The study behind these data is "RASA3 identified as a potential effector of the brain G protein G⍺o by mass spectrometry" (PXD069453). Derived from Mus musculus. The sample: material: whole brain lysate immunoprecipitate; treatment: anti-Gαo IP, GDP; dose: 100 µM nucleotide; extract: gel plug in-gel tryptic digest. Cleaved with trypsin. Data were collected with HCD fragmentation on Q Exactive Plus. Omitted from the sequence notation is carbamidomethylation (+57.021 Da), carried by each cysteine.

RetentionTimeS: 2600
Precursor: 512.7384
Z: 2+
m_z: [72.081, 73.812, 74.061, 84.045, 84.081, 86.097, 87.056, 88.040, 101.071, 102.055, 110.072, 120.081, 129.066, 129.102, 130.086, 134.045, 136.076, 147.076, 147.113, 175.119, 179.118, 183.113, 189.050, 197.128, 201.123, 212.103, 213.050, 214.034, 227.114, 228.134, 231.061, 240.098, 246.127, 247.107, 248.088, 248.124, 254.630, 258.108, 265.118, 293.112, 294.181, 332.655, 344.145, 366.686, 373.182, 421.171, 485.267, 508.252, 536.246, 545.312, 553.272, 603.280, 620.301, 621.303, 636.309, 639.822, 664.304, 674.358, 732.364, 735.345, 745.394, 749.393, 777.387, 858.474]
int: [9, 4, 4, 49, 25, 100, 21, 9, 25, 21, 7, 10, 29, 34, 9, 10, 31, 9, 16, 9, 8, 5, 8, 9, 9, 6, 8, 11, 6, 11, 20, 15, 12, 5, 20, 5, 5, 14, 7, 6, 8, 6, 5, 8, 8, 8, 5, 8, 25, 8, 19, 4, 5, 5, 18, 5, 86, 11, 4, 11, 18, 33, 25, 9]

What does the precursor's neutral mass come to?
It is 1023.462 Da, since (m/z − 1.00728) × 2 gives that value.

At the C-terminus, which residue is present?
D (aspartate).

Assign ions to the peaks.
m/z 134.05: y1
m/z 248.09: y2
m/z 373.18: b3
m/z 536.25: b4
m/z 664.30: b5
m/z 332.66: b5^2
m/z 777.39: b6
m/z 231.06: y2-NH3
m/z 344.15: y3-NH3
m/z 227.11: b2-NH3
m/z 508.25: a4
m/z 636.31: a5
m/z 749.39: a6
m/z 421.17: internal EYQ
m/z 84.05: E-H2O immonium
m/z 86.10: L/I immonium
m/z 87.06: N immonium
m/z 88.04: D immonium
m/z 101.07: Q immonium
m/z 102.06: E immonium
m/z 136.08: Y immonium

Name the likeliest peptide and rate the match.
SREYQLND
Assignment confidence: 98%

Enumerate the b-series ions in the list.
b3, b4, b5 and b6.

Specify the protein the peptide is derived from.
Guanine nucleotide-binding protein G(i) subunit alpha-3 (Gnai3, Q9DC51), residues 143 to 150; it is shared, with other genes numbering 3.

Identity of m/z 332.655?
m/z 332.655 is b5^2: the first 5 residues (SREYQ), charge 2+.